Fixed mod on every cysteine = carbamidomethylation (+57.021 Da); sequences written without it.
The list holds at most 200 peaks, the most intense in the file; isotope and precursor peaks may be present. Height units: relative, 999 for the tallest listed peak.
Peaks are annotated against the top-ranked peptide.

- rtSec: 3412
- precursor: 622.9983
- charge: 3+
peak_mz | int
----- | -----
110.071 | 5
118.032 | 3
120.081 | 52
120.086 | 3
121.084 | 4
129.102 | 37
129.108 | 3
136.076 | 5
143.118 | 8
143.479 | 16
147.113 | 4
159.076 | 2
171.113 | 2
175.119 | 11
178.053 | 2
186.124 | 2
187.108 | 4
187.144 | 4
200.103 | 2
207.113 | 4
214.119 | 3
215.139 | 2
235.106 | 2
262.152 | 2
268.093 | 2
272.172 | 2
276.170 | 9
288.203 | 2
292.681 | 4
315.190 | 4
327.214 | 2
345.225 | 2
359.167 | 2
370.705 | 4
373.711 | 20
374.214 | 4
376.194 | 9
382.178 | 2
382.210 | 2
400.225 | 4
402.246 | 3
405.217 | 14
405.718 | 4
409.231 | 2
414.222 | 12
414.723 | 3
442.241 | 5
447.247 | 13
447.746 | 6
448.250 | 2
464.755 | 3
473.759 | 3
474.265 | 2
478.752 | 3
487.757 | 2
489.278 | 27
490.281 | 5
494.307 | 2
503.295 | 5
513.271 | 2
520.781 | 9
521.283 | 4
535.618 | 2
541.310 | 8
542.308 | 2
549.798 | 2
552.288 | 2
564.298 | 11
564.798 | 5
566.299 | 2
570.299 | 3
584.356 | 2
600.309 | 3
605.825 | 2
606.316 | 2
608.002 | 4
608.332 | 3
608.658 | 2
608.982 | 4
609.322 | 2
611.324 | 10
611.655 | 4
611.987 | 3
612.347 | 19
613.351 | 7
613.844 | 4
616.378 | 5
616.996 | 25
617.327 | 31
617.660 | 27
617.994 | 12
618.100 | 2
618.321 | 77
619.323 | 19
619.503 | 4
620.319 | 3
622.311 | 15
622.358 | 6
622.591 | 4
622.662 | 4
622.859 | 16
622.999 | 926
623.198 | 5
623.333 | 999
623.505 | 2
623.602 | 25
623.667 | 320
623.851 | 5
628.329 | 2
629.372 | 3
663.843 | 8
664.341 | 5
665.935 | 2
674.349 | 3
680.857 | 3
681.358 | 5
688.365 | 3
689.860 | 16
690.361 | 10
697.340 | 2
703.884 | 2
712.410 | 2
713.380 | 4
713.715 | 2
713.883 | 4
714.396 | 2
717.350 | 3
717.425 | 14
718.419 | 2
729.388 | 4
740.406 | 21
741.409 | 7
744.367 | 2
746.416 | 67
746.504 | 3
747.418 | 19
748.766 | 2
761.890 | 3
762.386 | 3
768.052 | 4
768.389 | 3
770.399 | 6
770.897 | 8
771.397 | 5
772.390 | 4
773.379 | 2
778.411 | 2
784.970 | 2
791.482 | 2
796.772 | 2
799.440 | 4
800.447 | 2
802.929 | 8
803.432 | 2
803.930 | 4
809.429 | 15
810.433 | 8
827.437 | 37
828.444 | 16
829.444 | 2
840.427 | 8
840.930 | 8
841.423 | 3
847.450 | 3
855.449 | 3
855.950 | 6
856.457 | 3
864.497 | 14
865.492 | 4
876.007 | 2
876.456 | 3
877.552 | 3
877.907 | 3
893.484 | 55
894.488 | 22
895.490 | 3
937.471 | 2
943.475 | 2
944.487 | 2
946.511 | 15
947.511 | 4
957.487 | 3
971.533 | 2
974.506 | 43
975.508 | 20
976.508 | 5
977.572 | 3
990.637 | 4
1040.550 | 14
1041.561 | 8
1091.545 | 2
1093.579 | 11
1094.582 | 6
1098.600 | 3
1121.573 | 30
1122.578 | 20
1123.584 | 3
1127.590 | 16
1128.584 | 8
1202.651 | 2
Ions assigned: y1 +R 175.119, y2 +S 262.152, y3 +N 376.194, y4 +L 489.278, y5 +E 618.321, y6 +K 746.416, y6^2 373.711, y7 +F 893.484, y7^2 447.247, y8 +F 1040.550, y8^2 520.781, y9 +S 1127.590, y9^2 564.298, y10^2 +Q 628.329, y11^2 +A 663.843, y12^2 +V 713.380, y13^2 +D 770.897, y14^3 +R 566.299, b2 +AV 171.113, b3 +R 327.214, b4 +D 442.241, b5 +V 541.310, b6 +A 612.347, b7 +Q 740.406, b7^2 370.705, b8 +S 827.437, b8^2 414.222, b9 +F 974.506, b9^2 487.757, b10 +F 1121.573, b12^2 +KE 689.860, y3-17 359.167, y5-18 600.309, y6-17 729.388, y7-17 876.456, y13-18^2 761.890, y14-17^2 840.427, b8-18 809.429, b8-18^2 405.217, b9-17 957.487, b9-18^2 478.752, b10-18^2 552.288, b12-18^2 680.857, a2 143.118, a7 712.410, a8 799.440, a9 946.511, a10 1093.579, parent-18^3 616.996, parent^3 622.999, int(AQ) 200.103, int(SF-28) 207.113, int(SF) 235.106, int(FK) 276.170, int(SFF) 382.178, immonium F 120.081, immonium F M+1 121.084, y6^2 M+1 374.214, b8-18^2 M+1 405.718, b8^2 M+1 414.723, y7^2 M+1 447.746, y7^2 M+2 448.250, y4 M+1 490.281, y8^2 M+1 521.283, y9^2 M+1 564.798, b6 M+1 613.351, parent-18^3 M+1 617.327, parent-18^3 M+2 617.660, parent-18^3 M+3 617.994, y5 M+1 619.323, parent^3 M+1 623.333, parent^3 M+2 623.667, y11^2 M+1 664.341, b12-18^2 M+1 681.358, b12^2 M+1 690.361, y12^2 M+1 713.883, b7 M+1 741.409, y6 M+1 747.418, y13-18^2 M+1 762.386, y13^2 M+1 771.397, a8 M+1 800.447, b8-18 M+1 810.433, b8 M+1 828.444, b8 M+2 829.444, y14-17^2 M+1 840.930, y7 M+1 894.488, y7 M+2 895.490, a9 M+1 947.511, b9 M+1 975.508, b9 M+2 976.508, y8 M+1 1041.561, a10 M+1 1094.582, b10 M+1 1122.578, b10 M+2 1123.584, y9 M+1 1128.584
Likeliest peptide: AVRDVAQSFFKELNSR
Confidence: almost certain
Modified residues: none | Molecular formula: C82H131N25O25 | Precursor mass error: -0.9 ppm | Matched intensity: 88% | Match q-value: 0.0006

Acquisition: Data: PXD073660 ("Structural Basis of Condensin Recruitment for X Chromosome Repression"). Taxon: Caenorhabditis elegans. Recombinant proteins cross-linked with 0.5 mM BS3, cross-linked bands excised from SDS-PAGE, in-gel trypsin digest; Vanquish Neo with 50 cm µPAC Neo column, 60 min gradient; Orbitrap Ascend DDA, stepped HCD. Sample details: treatment: BS3 cross-linking; dose: 0.5 mM BS3; extract: in-gel trypsin digest of cross-linked bands. Protease: trypsin. The data come from Orbitrap Ascend.